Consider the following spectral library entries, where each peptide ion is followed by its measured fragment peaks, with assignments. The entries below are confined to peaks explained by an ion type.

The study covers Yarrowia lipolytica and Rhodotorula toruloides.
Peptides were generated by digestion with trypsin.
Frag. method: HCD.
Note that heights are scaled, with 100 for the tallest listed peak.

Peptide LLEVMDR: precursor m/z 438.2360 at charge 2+
(158.0915 7%) <y1-NH3>, (175.1179 44%) <y1>, (199.1795 51%) <a2>, (227.1743 18%) <b2>, (356.2146 4%) <b3>,
(421.1850 10%) <y3>, (520.2540 26%) <y4>, (631.2846 13%) <y5-H2O>, (649.2971 100%) <y5>
Posterior probability: 90%

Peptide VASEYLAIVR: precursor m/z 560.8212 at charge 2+
(136.0756 11%) <Imm-Y>, (143.1178 31%) <a2>, (171.1128 32%) <b2>, (175.1190 10%) <y1>, (189.0869 5%) <internal SE-CO>,
(217.0819 11%) <internal SE>, (240.1342 3%) <b3-H2O>, (258.1451 6%) <b3>, (274.1880 7%) <y2>, (369.1769 6%) <b4-H2O>,
(380.1453 7%) <internal SEY>, (387.1861 4%) <b4>, (387.2727 10%) <y3>, (458.3092 30%) <y4>, (466.7630 9%) <y8-H2O 2+>,
(502.2824 4%) <y9-H2O 2+>, (551.8153 9%) <parent-H2O 2+>, (571.3935 32%) <y5>, (734.4554 52%) <y6>, (863.4966 19%) <y7>,
(932.5122 3%) <y8-H2O>, (950.5283 100%) <y8>, (1003.5520 4%) <y9-H2O>, (1021.5638 29%) <y9>
Posterior probability: 99%